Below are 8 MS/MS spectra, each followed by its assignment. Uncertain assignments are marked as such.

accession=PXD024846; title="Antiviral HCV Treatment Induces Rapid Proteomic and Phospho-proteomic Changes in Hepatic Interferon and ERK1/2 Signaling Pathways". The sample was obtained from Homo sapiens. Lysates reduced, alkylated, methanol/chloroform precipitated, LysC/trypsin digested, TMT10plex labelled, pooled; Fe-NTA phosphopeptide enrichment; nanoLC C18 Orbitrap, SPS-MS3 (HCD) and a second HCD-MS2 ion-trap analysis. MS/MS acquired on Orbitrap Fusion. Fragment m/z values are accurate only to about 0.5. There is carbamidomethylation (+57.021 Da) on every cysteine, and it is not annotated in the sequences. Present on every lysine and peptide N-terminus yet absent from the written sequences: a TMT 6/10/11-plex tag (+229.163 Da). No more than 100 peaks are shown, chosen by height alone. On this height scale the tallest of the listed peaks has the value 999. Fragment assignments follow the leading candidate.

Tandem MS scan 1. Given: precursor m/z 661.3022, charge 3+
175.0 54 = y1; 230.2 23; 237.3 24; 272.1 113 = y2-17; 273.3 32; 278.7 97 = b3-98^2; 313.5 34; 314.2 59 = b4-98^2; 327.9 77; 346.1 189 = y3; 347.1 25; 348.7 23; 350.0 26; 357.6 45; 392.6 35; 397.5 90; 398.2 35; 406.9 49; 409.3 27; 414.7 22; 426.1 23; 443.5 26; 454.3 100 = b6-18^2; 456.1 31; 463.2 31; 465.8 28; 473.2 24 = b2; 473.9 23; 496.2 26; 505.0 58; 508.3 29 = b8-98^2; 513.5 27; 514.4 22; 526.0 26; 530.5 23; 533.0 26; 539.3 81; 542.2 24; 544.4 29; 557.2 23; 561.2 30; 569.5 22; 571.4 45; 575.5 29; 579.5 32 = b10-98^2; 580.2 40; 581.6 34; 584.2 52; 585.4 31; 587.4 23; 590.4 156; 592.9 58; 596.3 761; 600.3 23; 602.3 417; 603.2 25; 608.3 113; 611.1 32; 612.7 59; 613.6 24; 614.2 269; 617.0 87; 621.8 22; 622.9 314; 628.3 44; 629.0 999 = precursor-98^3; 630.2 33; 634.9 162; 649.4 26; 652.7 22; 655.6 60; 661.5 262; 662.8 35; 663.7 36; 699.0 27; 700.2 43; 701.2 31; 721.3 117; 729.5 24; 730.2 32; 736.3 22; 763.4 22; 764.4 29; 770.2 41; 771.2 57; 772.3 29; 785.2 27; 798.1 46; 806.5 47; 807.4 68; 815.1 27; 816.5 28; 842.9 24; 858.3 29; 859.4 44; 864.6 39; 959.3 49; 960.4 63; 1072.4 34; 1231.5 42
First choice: SRT[Phospho]ASLTSAAS[Phospho]VDGNR
Match confidence: medium
Close rivals: S[Phospho]RTASLTSAAS[Phospho]VDGNR (very low); SRTAS[Phospho]LTSAAS[Phospho]VDGNR (very low)

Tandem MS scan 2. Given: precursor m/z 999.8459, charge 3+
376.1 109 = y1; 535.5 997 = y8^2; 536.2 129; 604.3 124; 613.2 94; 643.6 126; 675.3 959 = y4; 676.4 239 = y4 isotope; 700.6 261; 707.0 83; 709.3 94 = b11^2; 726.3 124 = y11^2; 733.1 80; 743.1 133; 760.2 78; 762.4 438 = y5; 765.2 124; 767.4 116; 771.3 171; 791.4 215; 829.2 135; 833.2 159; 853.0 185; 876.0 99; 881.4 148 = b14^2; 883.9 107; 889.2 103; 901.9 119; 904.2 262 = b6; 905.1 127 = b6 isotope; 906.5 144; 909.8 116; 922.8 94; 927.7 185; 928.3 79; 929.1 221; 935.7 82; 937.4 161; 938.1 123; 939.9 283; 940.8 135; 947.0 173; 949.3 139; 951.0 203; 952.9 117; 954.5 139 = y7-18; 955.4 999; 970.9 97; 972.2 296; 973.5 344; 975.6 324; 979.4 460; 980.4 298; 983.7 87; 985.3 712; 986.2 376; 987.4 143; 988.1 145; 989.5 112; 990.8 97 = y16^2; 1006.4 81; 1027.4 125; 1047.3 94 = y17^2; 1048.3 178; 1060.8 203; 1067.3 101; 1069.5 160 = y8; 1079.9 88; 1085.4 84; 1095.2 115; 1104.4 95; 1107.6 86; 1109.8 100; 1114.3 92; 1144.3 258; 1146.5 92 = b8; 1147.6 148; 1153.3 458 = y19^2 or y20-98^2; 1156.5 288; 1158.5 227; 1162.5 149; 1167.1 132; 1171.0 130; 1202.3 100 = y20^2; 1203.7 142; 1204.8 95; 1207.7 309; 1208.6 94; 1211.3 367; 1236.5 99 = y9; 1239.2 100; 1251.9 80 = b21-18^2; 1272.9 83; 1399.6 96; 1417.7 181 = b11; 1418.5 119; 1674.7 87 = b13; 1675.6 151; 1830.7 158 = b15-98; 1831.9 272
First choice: TPS[Phospho]PLVLEGTIEQSS[Phospho]PPLSPTTK
Match confidence: medium
Close rivals: T[Phospho]PSPLVLEGTIEQSS[Phospho]PPLSPTTK (very low); TPS[Phospho]PLVLEGTIEQS[Phospho]SPPLSPTTK (very low)

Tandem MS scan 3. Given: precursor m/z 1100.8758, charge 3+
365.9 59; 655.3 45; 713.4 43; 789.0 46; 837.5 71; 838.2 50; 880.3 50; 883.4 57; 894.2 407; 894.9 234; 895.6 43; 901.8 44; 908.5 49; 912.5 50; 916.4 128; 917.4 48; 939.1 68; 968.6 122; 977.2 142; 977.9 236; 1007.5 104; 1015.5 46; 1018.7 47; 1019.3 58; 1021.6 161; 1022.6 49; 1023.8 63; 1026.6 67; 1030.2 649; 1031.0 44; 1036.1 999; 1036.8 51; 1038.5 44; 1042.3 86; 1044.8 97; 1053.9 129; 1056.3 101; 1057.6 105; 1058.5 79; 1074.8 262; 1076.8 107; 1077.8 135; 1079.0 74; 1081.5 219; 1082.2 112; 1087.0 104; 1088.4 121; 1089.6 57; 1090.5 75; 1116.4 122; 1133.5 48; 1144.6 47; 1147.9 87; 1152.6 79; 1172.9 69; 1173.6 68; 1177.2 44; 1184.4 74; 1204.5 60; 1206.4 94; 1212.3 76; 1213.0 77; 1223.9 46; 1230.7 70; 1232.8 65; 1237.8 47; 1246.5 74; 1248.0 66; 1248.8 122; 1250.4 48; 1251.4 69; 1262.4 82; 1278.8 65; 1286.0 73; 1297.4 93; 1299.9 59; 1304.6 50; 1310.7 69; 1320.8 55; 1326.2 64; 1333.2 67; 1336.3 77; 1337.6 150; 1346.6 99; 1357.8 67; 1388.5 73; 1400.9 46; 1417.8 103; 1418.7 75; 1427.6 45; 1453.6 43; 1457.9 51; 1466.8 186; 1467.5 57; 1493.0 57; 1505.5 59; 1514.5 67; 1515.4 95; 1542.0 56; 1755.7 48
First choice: unassigned

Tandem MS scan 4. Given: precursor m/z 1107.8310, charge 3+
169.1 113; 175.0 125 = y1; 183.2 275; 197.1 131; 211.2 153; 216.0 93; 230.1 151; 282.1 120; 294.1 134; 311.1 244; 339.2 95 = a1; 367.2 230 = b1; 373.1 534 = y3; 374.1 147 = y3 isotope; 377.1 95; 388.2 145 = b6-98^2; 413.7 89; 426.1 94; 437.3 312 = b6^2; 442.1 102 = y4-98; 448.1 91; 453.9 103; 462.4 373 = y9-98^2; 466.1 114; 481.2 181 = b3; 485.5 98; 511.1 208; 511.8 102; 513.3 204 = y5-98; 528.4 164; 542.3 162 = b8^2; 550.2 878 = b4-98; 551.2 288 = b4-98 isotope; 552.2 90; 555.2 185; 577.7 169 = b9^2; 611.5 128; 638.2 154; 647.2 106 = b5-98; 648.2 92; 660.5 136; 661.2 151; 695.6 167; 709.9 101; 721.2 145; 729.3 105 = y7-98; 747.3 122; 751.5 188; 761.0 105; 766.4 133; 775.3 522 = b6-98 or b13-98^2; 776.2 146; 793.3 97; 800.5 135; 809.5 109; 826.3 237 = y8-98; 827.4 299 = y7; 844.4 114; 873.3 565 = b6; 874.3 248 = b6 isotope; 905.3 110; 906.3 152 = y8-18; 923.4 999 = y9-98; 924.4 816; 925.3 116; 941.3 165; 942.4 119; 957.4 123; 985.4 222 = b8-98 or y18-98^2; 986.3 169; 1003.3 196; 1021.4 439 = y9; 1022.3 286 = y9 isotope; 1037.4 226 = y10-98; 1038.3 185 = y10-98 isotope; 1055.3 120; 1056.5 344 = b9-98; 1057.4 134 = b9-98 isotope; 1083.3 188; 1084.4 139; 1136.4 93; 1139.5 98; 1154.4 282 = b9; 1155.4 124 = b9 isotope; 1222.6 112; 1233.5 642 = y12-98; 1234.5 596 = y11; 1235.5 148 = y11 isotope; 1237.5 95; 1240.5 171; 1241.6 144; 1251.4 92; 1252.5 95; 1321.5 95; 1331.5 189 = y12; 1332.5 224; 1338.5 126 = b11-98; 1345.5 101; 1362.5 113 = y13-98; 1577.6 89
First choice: HGGS[Phospho]PQPLATT[Phospho]PLSQEPVNPPSEAS[Phospho]PTR
Match confidence: medium
Close rivals: HGGS[Phospho]PQPLAT[Phospho]TPLSQEPVNPPSEAS[Phospho]PTR (very low); HGGS[Phospho]PQPLATTPLS[Phospho]QEPVNPPSEAS[Phospho]PTR (very low)

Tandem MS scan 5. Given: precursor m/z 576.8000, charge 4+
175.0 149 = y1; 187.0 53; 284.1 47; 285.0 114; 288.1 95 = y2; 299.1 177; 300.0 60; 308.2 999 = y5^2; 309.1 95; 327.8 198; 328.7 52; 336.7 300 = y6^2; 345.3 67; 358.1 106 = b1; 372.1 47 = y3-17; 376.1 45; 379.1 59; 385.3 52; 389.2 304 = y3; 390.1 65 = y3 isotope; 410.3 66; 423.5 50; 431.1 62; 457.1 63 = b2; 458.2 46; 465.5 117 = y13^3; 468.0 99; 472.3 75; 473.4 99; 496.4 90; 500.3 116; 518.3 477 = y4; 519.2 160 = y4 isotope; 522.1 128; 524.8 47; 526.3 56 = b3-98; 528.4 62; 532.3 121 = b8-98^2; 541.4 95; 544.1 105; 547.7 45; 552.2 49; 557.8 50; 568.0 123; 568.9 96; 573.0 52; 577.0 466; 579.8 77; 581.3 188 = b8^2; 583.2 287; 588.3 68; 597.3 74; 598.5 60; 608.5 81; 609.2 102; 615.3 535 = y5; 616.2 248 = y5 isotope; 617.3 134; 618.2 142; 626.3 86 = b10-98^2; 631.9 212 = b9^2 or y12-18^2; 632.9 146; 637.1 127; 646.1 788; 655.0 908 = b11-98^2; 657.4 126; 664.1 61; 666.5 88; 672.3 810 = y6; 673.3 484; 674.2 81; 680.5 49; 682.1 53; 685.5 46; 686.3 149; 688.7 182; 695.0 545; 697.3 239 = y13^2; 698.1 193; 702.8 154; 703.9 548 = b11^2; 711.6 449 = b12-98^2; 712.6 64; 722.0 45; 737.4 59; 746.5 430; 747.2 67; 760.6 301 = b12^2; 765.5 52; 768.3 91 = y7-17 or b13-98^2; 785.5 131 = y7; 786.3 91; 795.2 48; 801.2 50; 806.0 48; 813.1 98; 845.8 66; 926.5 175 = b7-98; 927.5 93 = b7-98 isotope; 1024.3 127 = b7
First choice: QVS[Phospho]ASELHTSGILGPETLR
Match confidence: fairly high
Close rivals: QVSAS[Phospho]ELHTSGILGPETLR (very low)
Precursor mass error: -0.7 ppm

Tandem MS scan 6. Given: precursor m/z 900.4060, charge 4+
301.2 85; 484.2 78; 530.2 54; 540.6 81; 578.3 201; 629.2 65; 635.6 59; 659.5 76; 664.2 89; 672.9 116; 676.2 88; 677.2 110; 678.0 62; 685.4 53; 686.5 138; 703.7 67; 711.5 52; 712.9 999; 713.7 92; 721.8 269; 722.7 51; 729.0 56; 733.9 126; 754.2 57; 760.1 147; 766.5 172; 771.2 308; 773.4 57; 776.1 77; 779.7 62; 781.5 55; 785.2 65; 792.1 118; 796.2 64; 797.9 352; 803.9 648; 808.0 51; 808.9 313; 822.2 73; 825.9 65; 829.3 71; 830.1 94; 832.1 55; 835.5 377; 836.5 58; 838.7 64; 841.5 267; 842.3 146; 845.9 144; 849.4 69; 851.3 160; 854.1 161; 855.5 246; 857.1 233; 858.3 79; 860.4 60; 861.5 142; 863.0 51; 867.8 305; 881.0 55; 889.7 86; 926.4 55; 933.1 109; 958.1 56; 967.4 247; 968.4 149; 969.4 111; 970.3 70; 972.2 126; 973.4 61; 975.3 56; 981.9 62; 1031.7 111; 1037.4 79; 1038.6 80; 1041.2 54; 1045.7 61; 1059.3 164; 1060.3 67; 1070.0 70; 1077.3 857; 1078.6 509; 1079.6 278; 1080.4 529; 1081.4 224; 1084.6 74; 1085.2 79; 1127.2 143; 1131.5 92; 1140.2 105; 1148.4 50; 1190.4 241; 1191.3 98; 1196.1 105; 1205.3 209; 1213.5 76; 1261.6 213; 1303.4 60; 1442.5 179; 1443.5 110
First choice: no reliable match

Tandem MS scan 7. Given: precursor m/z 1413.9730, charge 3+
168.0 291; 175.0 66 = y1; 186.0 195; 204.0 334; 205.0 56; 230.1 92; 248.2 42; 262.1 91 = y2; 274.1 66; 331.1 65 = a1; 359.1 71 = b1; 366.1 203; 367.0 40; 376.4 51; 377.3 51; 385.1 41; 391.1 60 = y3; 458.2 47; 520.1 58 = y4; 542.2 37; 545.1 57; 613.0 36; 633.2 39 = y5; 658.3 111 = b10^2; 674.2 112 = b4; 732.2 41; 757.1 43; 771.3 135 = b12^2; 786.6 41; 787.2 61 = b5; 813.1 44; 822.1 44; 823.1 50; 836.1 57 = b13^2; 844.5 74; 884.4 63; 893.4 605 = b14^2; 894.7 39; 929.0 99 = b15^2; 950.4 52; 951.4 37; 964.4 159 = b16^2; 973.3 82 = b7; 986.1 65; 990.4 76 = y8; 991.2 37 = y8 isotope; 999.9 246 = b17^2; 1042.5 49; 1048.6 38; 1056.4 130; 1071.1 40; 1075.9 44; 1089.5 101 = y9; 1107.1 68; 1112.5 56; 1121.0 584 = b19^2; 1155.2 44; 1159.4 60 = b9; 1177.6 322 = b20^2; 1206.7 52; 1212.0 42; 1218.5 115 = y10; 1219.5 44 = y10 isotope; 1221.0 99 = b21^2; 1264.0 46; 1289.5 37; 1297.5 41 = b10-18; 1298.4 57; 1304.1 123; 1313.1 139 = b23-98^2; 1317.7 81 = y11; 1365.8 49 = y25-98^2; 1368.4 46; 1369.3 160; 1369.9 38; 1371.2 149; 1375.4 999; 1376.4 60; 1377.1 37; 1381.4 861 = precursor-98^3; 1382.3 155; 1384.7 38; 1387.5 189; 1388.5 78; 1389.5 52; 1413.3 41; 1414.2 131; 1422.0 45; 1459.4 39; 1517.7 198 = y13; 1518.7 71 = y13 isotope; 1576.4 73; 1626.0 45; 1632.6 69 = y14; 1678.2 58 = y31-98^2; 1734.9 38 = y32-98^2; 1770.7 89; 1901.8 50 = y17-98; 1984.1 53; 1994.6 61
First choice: EGEELGEGERPEEDAAALELSS[Phospho]DEAVEVEEVIEESR
Match confidence: low
Close rivals: EGEELGEGERPEEDAAALELS[Phospho]SDEAVEVEEVIEESR (low)

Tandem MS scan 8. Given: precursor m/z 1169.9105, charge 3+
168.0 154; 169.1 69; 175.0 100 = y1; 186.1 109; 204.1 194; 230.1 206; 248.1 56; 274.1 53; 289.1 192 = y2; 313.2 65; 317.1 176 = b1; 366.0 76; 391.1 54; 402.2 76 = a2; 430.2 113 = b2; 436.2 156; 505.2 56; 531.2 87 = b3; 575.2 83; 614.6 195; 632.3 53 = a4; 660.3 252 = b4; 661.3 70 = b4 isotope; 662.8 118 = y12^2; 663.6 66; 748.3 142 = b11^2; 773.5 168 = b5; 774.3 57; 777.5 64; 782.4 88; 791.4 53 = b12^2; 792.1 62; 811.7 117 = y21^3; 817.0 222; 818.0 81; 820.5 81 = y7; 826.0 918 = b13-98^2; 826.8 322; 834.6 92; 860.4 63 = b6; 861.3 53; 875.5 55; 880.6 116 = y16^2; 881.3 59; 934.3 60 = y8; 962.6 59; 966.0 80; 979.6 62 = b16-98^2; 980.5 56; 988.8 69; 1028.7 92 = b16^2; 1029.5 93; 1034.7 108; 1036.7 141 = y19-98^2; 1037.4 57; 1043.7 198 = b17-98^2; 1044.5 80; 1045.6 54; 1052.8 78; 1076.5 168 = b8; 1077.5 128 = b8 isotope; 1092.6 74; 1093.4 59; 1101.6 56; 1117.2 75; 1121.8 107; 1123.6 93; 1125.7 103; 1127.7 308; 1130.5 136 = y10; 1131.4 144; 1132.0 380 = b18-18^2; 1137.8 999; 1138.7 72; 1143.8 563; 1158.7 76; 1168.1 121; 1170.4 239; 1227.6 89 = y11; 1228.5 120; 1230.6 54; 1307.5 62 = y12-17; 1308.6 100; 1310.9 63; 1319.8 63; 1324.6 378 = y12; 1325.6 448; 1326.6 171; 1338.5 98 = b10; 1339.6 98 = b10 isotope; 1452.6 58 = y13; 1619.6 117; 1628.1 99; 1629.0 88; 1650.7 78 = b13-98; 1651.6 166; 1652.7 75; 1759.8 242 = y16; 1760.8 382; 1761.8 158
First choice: SLTEISTDFDRSS[Phospho]PPLQPPPVNSLTTENR
Match confidence: fairly high
Close rivals: SLTEISTDFDRS[Phospho]SPPLQPPPVNSLTTENR (very low)
Precursor mass error: -1.0 ppm